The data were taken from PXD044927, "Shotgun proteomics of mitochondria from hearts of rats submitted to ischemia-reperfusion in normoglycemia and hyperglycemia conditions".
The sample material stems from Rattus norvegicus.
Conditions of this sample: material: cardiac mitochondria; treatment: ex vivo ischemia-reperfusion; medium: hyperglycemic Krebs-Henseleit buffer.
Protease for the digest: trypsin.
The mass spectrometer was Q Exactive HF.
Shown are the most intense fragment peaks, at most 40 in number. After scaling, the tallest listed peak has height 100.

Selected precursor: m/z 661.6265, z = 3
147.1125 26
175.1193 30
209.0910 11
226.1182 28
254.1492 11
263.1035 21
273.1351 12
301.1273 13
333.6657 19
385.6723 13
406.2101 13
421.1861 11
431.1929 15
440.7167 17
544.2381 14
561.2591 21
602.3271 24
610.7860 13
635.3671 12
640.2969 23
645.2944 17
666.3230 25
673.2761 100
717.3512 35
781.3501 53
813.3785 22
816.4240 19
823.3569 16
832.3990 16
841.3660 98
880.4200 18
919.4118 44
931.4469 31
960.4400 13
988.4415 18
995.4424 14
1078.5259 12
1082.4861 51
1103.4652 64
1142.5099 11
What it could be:
#1 EREEEPAFDVDSEM[Oxidation]RK | high, 90%
Modified residues: oxidation on M14 | Chemical formula: C81H127N23O33S | Mass error: -5.6 ppm | Backbone bonds with an ion: 9 of 15 | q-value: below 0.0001 | Protein match: Titin (Ttn, A0A8I5ZUN3) | Organism: Rattus norvegicus
Matched peaks:
* 147.11 = y1
* 666.32 = y5
* 333.67 = y5(2+)
* 781.35 = y6
* 880.42 = y7
* 440.72 = y7(2+)
* 995.44 = y8
* 1142.51 = y9
* 544.24 = b4
* 673.28 = b5
* 385.67 = b6(2+)
* 841.37 = b7
* 421.19 = b7(2+)
* 988.44 = b8
* 1103.47 = b9
* 602.33 = y5-CH4SO
* 717.35 = y6-CH4SO
* 816.42 = y7-CH4SO
* 931.45 = y8-CH4SO
* 823.36 = b7-H2O
* 813.38 = a7
* 960.44 = a8
* 640.30 = p-CH4SO(3+)
* 263.10 = FD internal
* 431.19 = PAFD internal